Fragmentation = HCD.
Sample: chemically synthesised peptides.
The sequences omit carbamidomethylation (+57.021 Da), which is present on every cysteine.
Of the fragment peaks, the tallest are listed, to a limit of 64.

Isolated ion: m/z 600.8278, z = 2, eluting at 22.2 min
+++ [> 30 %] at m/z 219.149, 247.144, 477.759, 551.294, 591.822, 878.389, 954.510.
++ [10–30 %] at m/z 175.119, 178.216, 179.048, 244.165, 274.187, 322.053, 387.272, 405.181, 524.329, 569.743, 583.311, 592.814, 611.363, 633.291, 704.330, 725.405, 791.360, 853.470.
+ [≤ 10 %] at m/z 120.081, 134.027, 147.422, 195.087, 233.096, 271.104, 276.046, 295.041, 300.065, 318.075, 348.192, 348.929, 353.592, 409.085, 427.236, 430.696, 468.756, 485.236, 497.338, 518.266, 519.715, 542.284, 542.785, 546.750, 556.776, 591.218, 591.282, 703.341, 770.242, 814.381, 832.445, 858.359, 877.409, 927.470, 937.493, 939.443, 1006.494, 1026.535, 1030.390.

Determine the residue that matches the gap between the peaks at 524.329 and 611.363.
Gap of 87.034 observed, consistent with residue mass 87.032 for serine (S).

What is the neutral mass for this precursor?
With 1.00728 as the proton mass, (m/z − 1.00728) × 2 = 1199.641 Da.

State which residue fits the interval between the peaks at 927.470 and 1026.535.
The spacing comes out at 99.065. That corresponds to valine (V), residue mass 99.068.

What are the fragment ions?
y8++ 477.759, prec-H2O++ 591.822, y8 954.510, y9++ 551.294, a2 219.149, b2 247.144, y6 725.405, y7 853.470, y1 175.119, y5 611.363, y3 387.272, y2 274.187, y4 524.329, b9 1026.535, b8 927.470, y8-H2O++ 468.756, y7++ 427.236, y9-NH3++ 542.785, y8-NH3 937.493, y9-H2O++ 542.284, b3 348.192, immonium F 120.081, b7 814.381

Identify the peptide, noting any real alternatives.
VFTQNSHLVR (0.99)